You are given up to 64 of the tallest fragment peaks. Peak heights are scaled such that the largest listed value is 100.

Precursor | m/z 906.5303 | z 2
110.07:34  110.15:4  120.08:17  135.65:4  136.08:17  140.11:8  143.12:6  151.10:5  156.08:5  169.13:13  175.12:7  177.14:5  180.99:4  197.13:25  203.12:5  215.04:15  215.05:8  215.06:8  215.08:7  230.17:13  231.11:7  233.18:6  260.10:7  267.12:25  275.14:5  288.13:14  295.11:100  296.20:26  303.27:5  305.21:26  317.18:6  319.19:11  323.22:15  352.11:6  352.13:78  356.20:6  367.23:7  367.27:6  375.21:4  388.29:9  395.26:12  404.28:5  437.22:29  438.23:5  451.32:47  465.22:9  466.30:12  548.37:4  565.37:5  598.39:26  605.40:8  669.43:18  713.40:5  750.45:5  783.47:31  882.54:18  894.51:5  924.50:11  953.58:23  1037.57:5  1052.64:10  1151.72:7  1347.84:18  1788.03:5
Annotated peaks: y1 at 451.32, y2 at 598.39, y3 at 669.43, y4 at 783.47, y5 at 882.54, y6 at 953.58, y7 at 1052.64, y8 at 1151.72, y10 at 1347.84, b2 at 295.11, b3 at 352.13, b4 at 465.22, b2-CH4SO at 231.11, b3-CH4SO at 288.13, a2 at 267.12, a4 at 437.22, int(PV-CO) at 169.13, int(PV) at 197.13, int(PVV) at 296.20, int(AVNA) at 356.20, int(GIPV) at 367.23, int(PVVV) at 395.26, int(PVVVA) at 466.30, int(PVVVAV) at 565.37, Imm-F at 120.08, tag ion at 305.21
Leading candidate: M[Oxidation]FGIPVVVAVNAFK[TMTpro]
Assignment confidence: very high
Theoretical neutral mass: 1811.0340 Da
Bond coverage: 11 of 13
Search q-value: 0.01
Taxon: Homo sapiens
Observed mass: 1811.046 Da
Order taken from the database: M1-F2, P5-V6

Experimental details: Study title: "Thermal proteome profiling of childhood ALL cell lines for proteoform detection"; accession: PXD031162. Source organism: Homo sapiens. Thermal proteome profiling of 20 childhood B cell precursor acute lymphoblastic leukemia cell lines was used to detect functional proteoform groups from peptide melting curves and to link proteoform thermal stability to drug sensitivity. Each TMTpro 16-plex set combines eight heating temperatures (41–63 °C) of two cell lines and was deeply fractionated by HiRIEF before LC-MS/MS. Sample details: material: cells; health: childhood B cell precursor acute lymphoblastic leukemia; extract: soluble protein after heat treatment; fraction: 55. The proteins underwent trypsin digestion. The fragmentation method was HCD, and the measurements were made on Q Exactive HF.